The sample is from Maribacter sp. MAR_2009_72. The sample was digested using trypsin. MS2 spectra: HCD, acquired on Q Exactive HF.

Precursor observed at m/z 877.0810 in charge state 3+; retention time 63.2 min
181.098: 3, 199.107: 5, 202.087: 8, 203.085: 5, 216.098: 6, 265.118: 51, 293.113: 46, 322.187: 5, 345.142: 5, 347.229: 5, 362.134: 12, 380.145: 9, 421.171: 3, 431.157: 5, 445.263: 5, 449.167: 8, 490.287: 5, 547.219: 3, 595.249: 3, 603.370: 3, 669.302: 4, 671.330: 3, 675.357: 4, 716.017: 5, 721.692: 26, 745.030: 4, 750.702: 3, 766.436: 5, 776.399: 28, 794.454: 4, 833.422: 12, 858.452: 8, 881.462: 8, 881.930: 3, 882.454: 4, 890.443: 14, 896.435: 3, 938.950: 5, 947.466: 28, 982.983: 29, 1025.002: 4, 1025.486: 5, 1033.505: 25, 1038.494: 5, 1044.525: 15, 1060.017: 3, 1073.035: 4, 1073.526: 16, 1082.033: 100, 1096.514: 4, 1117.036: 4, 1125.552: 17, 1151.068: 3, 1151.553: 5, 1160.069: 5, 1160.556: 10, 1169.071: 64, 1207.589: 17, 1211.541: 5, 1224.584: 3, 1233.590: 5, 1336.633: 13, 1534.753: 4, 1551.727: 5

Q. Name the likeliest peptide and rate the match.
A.
- YESSPTANNNPIYNLFETENRR - 99%

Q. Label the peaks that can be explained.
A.
- 445.26: y3
- 675.36: y5
- 671.33: y10++
- 776.40: y12++
- 833.42: y13++
- 890.44: y14++
- 947.47: y15++
- 982.98: y16++
- 1033.51: y17++
- 1082.03: y18++
- 1125.55: y19++
- 750.70: y19+++
- 1169.07: y20++
- 1233.59: y21++
- 293.11: b2
- 380.15: b3
- 1534.75: y12-NH3
- 881.93: y14-NH3++
- 938.95: y15-NH3++
- 1025.00: y17-NH3++
- 1073.04: y18-H2O++
- 1073.53: y18-NH3++
- 1117.04: y19-NH3++
- 1160.07: y20-H2O++
- 1160.56: y20-NH3++
- 1224.58: y21-H2O++
- 362.13: b3-H2O
- 449.17: b4-H2O
- 265.12: a2
- 181.10: int PT-H2O
- 199.11: int PT
- 345.14: int TEN